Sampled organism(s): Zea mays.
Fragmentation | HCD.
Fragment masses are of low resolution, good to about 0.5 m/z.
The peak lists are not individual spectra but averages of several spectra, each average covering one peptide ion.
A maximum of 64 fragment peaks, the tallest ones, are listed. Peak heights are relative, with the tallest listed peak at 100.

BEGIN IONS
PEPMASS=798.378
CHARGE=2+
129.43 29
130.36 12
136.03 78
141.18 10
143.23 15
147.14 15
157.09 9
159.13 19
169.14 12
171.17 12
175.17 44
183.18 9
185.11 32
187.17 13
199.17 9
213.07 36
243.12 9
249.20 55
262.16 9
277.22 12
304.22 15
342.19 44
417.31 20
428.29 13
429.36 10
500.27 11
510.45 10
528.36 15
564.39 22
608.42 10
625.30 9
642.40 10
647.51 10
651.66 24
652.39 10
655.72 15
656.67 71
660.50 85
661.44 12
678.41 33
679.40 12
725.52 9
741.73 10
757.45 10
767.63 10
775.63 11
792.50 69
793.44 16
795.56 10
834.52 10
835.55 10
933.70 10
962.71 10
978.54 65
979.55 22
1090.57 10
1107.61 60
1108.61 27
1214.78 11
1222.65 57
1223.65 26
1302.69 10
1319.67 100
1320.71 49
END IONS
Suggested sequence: IYPDEWNNFLER
Certainty: 0.99
Chemical formula: C74H102N18O22
Monoisotopic mass: 1594.7416 Da
Share of listed intensity explained: 60%
Cleavages seen: 10 of 11
Peak assignments: 136.03 [immonium Y], 157.09 [y1-H2O], 159.13 [immonium W], 175.17 [y1], 249.20 [a2], 277.22 [b2], 304.22 [y2], 417.31 [y3], 564.39 [y4], 660.50 [y10++], 678.41 [y5], 679.40 [y5 isotope], 792.50 [y6], 793.44 [y6 isotope], 978.54 [y7], 979.55 [y7 isotope], 1090.57 [y8-NH3], 1107.61 [y8], 1108.61 [y8 isotope], 1222.65 [y9], 1223.65 [y9 isotope], 1302.69 [y10-NH3], 1319.67 [y10], 1320.71 [y10 isotope]